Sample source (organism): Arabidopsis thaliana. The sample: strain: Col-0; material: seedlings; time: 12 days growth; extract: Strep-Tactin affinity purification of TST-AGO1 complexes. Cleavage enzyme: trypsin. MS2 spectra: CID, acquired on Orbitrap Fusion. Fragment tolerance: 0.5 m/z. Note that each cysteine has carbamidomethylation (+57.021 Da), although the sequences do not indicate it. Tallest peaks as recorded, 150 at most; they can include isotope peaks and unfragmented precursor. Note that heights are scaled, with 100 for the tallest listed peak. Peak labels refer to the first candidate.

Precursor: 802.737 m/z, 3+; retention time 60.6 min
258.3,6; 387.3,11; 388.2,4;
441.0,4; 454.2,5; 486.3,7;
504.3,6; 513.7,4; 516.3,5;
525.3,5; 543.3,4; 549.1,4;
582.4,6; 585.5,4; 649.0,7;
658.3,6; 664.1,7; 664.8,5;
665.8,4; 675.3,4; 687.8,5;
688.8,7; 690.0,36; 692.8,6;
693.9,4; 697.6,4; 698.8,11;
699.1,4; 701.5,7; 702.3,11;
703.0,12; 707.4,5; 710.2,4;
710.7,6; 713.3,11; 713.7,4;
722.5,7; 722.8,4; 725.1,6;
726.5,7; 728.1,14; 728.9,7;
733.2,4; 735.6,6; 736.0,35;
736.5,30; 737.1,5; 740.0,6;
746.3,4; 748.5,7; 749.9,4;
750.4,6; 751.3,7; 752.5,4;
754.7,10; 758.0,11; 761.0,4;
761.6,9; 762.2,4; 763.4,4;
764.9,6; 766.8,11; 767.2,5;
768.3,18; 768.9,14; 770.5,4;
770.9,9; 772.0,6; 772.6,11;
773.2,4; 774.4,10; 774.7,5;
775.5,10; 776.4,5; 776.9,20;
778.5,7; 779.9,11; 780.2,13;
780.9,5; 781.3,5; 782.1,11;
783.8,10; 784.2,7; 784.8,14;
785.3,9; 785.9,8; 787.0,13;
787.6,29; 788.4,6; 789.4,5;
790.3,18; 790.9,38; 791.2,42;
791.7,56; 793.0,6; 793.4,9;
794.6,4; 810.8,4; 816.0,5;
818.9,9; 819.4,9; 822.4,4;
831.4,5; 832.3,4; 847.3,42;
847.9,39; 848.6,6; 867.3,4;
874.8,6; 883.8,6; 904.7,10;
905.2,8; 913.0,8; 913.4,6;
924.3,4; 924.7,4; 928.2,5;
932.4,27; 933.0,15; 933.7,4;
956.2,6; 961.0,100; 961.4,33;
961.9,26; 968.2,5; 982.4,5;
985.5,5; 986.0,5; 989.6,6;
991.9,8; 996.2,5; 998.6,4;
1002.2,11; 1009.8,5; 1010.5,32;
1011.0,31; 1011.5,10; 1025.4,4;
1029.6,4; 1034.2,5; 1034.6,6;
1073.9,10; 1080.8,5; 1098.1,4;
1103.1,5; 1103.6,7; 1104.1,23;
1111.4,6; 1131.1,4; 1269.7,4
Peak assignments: b3 at 387.3, b4 at 486.3, b5 at 543.3, b7 or y12²⁺ at 713.3, y20³⁺ at 736.0, y6 at 768.3, y14²⁺ at 818.9, y15²⁺ at 847.3, y17²⁺ at 932.4, y18²⁺ at 961.0, y19²⁺ at 1010.5, y9 at 1111.4
Possible peptides: {"SLWVGGIGPNVSKDDLEEEFSK": "highly likely"}
Calculated mass: 2405.1751 Da; Backbone bonds with an ion: 8 of 21; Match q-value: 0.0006; Precursor neutral mass: 2405.189 Da